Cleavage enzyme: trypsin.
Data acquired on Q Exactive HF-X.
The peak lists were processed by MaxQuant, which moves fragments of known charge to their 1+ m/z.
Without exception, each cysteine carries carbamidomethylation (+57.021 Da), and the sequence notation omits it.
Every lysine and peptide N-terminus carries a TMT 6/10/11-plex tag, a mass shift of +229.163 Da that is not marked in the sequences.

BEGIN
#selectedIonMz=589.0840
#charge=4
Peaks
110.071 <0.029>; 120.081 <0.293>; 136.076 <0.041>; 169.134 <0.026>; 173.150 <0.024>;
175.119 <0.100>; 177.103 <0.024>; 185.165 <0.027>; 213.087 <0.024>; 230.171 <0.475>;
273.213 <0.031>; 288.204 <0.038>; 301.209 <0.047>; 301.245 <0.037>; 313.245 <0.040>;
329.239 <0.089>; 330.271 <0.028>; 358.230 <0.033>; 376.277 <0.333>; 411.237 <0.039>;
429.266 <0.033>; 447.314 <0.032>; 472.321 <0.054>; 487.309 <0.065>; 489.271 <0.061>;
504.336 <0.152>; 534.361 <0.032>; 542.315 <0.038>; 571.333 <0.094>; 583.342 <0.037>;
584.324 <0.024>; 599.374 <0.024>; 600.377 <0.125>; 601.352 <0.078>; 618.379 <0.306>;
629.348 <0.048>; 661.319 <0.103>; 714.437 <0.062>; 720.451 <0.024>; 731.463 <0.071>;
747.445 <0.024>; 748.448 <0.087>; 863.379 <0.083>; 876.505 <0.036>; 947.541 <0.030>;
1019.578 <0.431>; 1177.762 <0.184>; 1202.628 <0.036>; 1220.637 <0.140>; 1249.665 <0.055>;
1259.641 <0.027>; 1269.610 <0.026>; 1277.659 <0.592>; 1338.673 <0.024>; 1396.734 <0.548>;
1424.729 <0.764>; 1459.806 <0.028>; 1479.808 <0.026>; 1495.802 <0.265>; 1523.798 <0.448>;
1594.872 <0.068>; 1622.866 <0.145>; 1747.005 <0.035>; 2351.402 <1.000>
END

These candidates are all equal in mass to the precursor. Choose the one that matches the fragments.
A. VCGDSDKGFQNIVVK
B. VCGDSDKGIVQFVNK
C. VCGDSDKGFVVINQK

C
Per candidate, the matched b and y ions number 8 for A, 7 for B and 13 for C.

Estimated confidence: almost certain
Peak identities: 120.081 [imm. F]; 230.171 [intact tag]; 301.245 [a1]; 329.239 [b1]; 376.277 [y1]; 487.309 [y2-NH3]; 489.271 [b2]; 504.336 [y2]; 601.352 [y3-NH3]; 618.379 [y3]; 661.319 [b4]; 714.437 [y4-NH3]; 731.463 [y4]; 863.379 [b6]; 1202.628 [b7-H2O]; 1220.637 [b7]; 1249.665 [a8]; 1259.641 [b8-H2O]; 1277.659 [b8]; 1396.734 [a9]; 1424.729 [b9]; 1495.802 [a10]; 1523.798 [b10]; 1594.872 [a11]; 1622.866 [b11]